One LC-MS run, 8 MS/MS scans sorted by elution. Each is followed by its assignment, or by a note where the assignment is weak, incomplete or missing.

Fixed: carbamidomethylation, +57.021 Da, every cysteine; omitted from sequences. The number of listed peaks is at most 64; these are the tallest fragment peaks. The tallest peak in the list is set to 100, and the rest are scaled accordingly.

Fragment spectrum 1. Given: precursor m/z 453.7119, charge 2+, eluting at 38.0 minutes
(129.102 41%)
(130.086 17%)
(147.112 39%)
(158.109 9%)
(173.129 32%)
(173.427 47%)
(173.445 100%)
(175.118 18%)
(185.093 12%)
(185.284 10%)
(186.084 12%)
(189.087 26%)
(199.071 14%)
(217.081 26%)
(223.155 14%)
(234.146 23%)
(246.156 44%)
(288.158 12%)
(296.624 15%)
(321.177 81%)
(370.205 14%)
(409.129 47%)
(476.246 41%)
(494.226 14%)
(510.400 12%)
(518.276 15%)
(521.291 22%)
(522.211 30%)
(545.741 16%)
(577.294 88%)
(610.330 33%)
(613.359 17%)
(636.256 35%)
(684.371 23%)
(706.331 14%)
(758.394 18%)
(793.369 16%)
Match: (ac)-ASETTEAR, probability 0.95
Peak annotations: 175.12 (y1), 246.16 (y2), 476.25 (y4), 577.29 (y5), 706.33 (y6), 793.37 (y7)

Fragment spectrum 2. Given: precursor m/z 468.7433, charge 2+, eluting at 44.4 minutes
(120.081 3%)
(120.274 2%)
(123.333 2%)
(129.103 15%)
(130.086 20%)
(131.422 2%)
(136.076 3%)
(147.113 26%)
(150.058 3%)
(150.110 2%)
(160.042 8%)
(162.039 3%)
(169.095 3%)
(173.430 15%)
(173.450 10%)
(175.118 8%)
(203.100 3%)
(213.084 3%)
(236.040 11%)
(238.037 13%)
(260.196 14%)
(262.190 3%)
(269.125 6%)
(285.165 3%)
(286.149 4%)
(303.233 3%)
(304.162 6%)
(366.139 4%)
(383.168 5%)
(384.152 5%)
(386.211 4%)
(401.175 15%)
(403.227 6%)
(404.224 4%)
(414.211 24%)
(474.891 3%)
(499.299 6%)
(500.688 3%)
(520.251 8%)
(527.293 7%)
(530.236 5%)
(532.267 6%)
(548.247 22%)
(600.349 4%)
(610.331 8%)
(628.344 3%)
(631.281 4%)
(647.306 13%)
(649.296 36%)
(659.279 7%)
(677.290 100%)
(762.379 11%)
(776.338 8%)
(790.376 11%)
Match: ERDFEIK, probability 0.95
Peak annotations: 147.11 (y1), 260.20 (y2), 404.22 (y6²⁺), 286.15 (b2), 401.18 (b3), 548.25 (b4), 677.29 (b5), 790.38 (b6), 129.10 (y1-H2O), 130.09 (y1-NH3), 269.13 (b2-NH3), 383.17 (b3-H2O), 384.15 (b3-NH3), 530.24 (b4-H2O), 659.28 (b5-H2O), 520.25 (a4), 649.30 (a5), 762.38 (a6), 120.08 (imm. F)

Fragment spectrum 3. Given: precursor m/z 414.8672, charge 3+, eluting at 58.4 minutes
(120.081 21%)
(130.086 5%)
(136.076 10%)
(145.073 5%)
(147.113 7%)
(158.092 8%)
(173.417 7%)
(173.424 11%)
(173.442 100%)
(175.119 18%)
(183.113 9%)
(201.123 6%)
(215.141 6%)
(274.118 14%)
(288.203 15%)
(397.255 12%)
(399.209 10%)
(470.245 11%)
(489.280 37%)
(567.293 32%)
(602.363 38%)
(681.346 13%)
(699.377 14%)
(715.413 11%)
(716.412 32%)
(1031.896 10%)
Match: DGEIFNPAHSR, probability 0.95
Peak annotations: 175.12 (y1), 399.21 (y3), 470.25 (y4), 567.29 (y5), 681.35 (y6), 158.09 (y1-NH3), 120.08 (imm. F)

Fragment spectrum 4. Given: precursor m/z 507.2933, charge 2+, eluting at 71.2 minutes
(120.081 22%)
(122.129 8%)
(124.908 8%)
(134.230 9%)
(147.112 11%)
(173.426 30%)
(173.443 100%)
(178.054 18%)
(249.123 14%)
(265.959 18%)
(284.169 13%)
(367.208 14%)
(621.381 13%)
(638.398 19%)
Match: EFVQLLHK, probability 0.80
Peak annotations: 147.11 (y1), 284.17 (y2), 638.40 (y5), 621.38 (y5-NH3), 249.12 (a2), 120.08 (imm. F)

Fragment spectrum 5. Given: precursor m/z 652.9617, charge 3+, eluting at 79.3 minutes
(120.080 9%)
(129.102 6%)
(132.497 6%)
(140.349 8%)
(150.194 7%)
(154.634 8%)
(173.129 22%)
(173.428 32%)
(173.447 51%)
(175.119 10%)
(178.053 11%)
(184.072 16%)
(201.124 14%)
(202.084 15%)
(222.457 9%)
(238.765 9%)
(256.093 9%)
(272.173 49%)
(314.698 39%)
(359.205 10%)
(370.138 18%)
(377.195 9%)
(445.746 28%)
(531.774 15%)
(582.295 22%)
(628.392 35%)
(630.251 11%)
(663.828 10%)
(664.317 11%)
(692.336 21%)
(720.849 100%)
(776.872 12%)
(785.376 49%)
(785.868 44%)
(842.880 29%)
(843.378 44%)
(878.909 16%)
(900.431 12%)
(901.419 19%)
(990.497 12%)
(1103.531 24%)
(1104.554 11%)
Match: no peptide assigned

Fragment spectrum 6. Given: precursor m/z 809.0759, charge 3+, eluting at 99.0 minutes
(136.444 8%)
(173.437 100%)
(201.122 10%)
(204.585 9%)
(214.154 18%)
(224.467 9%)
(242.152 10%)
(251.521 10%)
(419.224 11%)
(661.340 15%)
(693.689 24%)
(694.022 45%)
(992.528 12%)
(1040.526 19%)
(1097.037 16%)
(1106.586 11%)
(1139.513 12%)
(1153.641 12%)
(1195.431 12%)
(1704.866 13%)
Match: unassigned

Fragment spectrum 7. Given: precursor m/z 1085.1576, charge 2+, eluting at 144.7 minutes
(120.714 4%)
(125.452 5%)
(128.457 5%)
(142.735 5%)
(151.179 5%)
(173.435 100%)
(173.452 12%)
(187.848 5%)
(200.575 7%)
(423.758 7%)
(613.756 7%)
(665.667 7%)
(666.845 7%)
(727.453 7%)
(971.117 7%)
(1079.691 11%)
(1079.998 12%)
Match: no confident match

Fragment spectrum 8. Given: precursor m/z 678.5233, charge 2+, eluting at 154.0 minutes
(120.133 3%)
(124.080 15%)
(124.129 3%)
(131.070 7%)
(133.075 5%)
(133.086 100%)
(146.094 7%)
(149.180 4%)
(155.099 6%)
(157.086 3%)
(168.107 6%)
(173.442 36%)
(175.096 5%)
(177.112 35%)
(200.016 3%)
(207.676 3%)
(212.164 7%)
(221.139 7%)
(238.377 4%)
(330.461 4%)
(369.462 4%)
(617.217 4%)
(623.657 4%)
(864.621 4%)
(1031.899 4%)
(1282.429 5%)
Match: none found

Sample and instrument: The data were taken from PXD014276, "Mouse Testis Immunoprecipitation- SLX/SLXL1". Source organism: Mus musculus. Experimental condition: material: testis lysate; treatment: SLX/SLXL1 antibody immunoprecipitation. Proteolysis: trypsin. Fragment ions were generated by HCD.